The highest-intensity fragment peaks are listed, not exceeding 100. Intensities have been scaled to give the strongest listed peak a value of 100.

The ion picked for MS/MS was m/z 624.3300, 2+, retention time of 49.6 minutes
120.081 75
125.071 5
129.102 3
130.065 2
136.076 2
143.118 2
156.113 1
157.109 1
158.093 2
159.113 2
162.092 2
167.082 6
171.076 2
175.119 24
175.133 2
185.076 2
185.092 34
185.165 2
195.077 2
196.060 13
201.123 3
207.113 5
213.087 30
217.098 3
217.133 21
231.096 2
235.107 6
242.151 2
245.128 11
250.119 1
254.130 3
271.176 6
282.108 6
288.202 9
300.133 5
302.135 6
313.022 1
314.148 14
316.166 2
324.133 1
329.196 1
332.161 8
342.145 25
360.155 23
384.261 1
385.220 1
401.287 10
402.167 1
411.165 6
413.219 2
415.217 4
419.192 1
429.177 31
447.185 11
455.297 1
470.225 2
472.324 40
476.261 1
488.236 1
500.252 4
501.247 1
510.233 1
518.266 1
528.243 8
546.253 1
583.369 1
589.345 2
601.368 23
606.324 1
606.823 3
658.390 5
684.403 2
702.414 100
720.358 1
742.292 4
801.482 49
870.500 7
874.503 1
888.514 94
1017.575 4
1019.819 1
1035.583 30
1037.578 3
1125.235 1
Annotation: 120.081 = Imm-F | 157.109 = y1-H2O | 158.093 = y1-NH3 | 175.119 = y1 | 185.092 = a2 | 195.077 = b2-H2O | 201.123 = int(VT) | 207.113 = int(FS-CO) | 213.087 = b2 | 217.098 = int(FS-H2O) | 217.133 = int(PF-CO) | 231.096 = int(TE) | 235.107 = int(FS) | 245.128 = int(PF) | 271.176 = y2-NH3 | 288.202 = y2 | 302.135 = int(TEA) | 332.161 = a3 | 342.145 = b3-H2O | 360.155 = b3 | 384.261 = y3-NH3 | 401.287 = y3 | 415.217 = int(TEAL) | 419.192 = a4 | 429.177 = b4-H2O | 447.185 = b4 | 455.297 = y4-NH3 | 472.324 = y4 | 528.243 = b5-H2O | 546.253 = b5 | 601.368 = y5 | 684.403 = y6-H2O | 702.414 = y6 | 801.482 = y7 | 870.500 = y8-H2O | 888.514 = y8 | 1017.575 = y9-H2O | 1035.583 = y9
ID: DPFSVTEALIR (0.90)
PTMs: none
Elemental formula: C56H90N14O18
Calculated monoisotopic mass: 1246.6558 Da
Cleavages seen: 9 of 10
From protein: Glutamine synthetase (GLUL, P15104)
Species: Homo sapiens
Neutral mass: 1246.645 Da
Residues whose order the peaks leave open: D1-P2

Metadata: The specimen is from Homo sapiens. Spectra were acquired by HCD fragmentation.